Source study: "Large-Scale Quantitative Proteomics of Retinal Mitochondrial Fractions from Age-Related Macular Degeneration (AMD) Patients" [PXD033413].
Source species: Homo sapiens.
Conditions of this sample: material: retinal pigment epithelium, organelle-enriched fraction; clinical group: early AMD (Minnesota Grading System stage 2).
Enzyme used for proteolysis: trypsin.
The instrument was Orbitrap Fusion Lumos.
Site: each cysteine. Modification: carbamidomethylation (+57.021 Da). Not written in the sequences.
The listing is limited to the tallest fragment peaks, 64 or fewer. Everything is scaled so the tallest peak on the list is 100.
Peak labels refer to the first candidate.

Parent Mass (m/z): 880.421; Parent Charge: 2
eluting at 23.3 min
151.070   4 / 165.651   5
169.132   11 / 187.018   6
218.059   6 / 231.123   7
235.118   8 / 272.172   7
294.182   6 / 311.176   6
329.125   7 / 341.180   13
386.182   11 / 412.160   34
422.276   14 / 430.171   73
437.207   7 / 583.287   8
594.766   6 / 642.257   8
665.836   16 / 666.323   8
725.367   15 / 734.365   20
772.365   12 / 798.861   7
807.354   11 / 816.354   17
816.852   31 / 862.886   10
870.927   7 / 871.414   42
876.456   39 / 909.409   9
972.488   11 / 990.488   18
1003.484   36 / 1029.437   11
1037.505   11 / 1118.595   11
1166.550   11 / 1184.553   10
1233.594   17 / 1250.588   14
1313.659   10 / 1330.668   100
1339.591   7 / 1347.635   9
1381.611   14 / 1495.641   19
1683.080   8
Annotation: 294.182 is y2; 422.276 is y3; 876.456 is y8; 990.488 is y9; 1118.595 is y10; 1330.668 is y12; 665.836 is y12(2+); 734.365 is y13(2+); 430.171 is b3; 642.257 is b5; 972.488 is y9-18; 1313.659 is y12-17; 725.367 is y13-18(2+); 412.160 is b3-18; 798.861 is b14-17(2+); 871.414 is precursor-18(2+); 235.118 is internal HP; 341.180 is internal PDK; 583.287 is internal PNAGDK; 666.323 is internal PDKNPN
Proposed peptides: {"EYHPDKNPNAGDKFK": 0.99}
Modified residues: none; Cleavages seen: 7 of 14; Species: Homo sapiens; Neutral mass: 1758.827 Da